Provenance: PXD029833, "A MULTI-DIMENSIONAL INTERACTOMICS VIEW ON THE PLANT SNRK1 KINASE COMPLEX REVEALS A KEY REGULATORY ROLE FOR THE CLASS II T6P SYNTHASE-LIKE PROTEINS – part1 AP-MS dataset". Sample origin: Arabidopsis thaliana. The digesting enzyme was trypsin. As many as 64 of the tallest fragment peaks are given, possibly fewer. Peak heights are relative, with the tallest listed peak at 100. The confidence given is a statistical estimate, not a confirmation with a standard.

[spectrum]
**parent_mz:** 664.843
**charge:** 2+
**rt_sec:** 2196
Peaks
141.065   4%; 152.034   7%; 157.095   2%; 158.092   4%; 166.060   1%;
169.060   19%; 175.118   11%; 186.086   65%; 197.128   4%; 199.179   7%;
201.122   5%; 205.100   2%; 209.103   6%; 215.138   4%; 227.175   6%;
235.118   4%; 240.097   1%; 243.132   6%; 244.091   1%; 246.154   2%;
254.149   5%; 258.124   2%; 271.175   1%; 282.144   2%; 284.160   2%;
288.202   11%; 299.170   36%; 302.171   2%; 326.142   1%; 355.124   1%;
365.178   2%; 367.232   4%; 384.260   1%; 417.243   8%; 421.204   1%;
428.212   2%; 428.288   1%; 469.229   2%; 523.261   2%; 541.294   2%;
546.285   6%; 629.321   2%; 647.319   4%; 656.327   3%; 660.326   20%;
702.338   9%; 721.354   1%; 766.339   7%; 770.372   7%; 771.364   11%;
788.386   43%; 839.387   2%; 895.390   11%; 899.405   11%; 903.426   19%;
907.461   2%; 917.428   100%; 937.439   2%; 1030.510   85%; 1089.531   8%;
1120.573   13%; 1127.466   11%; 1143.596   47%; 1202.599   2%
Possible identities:
1. GQLLEQNEELR, 0.99
Chemical formula: C55H93N17O21
Matched intensity: 75%
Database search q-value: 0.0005
Order taken from the database: G1-Q2
Matched peaks: 917.43: y7, 1030.51: y8, 186.09: b2, 1143.60: y9, 788.39: y6, 299.17: b3, 660.33: y5, 169.06: b2-NH3, 288.20: y2, 771.36: y6-NH3, 175.12: y1, 417.24: y3, 770.37: y6-H2O, 199.18: int. LL-CO, 546.29: y4, 227.18: int. LL, 243.13: int. LE, 158.09: a2, 215.14: int. LE-CO, 656.33: precursor-NH3(2+), 282.14: b3-NH3, 541.29: b5, 271.18: a3, 244.09: int. NE